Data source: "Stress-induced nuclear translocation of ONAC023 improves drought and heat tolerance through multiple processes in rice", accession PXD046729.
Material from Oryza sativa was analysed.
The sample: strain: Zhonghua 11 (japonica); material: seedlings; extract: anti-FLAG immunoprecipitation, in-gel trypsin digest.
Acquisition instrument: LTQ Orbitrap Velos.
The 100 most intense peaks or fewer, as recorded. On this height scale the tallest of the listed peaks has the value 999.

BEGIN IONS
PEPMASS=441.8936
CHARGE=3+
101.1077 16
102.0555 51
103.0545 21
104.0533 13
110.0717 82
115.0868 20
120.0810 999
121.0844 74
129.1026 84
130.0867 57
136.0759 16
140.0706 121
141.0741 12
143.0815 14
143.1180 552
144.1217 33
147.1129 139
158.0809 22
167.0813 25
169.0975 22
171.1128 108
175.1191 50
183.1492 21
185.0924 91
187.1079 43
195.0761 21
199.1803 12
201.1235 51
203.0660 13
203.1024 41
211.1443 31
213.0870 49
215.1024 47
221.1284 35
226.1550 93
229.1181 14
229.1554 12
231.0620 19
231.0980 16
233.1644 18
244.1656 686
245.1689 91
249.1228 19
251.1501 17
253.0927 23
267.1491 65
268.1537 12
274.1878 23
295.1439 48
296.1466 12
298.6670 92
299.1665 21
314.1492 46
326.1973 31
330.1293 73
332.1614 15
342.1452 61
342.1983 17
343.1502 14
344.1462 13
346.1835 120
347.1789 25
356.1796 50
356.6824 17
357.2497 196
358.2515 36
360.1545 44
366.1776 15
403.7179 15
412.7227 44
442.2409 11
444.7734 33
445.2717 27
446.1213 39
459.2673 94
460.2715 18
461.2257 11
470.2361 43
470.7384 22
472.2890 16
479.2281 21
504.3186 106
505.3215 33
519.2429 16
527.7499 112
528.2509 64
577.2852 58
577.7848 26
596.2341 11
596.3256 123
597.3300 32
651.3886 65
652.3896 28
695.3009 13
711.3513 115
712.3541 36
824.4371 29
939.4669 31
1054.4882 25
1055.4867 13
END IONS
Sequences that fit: none found
Measured neutral mass: 1322.659 Da